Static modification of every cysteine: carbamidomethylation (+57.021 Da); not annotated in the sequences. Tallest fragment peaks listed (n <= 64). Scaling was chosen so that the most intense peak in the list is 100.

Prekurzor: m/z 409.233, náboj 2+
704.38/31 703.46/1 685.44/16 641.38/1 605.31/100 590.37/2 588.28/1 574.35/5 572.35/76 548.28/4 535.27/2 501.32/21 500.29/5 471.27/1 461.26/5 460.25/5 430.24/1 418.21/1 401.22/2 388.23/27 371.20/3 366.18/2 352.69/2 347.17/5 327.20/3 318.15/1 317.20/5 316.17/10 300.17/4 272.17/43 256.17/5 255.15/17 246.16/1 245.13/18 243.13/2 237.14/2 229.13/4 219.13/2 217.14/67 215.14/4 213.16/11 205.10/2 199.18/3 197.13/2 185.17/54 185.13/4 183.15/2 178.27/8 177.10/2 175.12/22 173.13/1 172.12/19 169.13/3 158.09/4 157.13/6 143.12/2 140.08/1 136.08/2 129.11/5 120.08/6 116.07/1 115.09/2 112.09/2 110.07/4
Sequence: IVGFEPR
Est. probability: 99%
Alternatives: none close
Formula: C38H60N10O10
Theoretical neutral mass: 816.4494 Da
Backbone bonds with an ion: 6 of 6
Protein: Hypothetical conserved protein (RHE_CH01819, Q2K974)
Protein positions: 29-35
Taxon: Rhizobium etli
Residues whose order the peaks leave open: none
Annotation:
imm(R-NH3): 112.09
imm(F): 120.08
y(1)-NH3+: 158.09
y(1)+: 175.12
int(GF-CO): 177.10
a(2)+: 185.17
int(GF): 205.10
b(2)+: 213.16
y(2)-NH3+: 255.15
y(2)+: 272.17
y(6)++: 352.69
y(3)+: 401.22
y(4)+: 548.28
y(5)-NH3+: 588.28
y(5)+: 605.31
y(6)+: 704.38

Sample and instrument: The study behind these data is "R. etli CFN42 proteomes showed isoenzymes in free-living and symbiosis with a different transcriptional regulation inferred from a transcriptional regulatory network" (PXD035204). The specimen is from Rhizobium etli CFN 42. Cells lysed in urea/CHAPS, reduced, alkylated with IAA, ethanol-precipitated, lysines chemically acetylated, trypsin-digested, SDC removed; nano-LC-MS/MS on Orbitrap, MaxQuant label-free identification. Recorded for this sample: strain: CFN42; material: bacteroids from root nodules; setting: symbiosis with Phaseolus vulgaris; time: 18 days post-inoculation. The proteins had been digested by trypsin. For these measurements the instrument was LTQ and fragmentation was done by HCD.